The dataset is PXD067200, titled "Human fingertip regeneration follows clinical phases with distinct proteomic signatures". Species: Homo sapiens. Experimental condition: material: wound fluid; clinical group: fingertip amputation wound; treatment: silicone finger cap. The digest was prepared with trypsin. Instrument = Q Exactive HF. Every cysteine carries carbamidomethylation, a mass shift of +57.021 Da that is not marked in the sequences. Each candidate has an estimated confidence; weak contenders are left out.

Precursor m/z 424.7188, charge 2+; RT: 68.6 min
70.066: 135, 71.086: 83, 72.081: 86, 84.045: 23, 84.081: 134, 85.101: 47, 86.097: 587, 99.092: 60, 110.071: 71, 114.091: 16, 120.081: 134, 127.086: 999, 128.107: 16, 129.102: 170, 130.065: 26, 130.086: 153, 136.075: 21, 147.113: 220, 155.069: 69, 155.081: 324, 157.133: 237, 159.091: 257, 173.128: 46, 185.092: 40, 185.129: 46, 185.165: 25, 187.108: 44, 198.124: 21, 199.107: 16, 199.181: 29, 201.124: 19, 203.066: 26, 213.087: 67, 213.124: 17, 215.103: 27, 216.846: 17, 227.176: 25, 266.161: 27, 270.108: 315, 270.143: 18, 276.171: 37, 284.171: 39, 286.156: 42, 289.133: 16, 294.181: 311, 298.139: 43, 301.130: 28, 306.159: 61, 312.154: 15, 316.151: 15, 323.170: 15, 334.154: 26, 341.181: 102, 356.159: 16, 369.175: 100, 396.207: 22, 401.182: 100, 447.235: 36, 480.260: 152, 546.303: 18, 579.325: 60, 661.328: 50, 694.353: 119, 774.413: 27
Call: (+26)-GADVWFK
Confidence in the match: 0.85
Calculated mass: 847.4228 Da; Share of listed intensity explained: 65%; Cleavages seen: 6 of 6; From protein: Protein S100-A8 (S100A8, P05109); Species: Homo sapiens; Measured neutral mass: 847.423 Da; Order not shown by the fragments: none
Labelled peaks: 127.086 a2; 155.081 b2; 270.108 b3; 294.181 y2; 159.091 imm. W; 147.113 y1; 129.102 y1-H2O; 130.086 y1-NH3; 480.260 y3; 84.081 imm. K-NH3; 120.081 imm. F; 694.353 y5; 341.181 a4; 401.182 internal-DVW; 369.175 b4; 72.081 imm. V; 306.159 internal-WF-CO; 579.325 y4; 187.108 internal-DV-CO; 286.156 internal-VW; 276.171 y2-H2O; 215.103 internal-DV; 334.154 internal-WF; 84.045 b1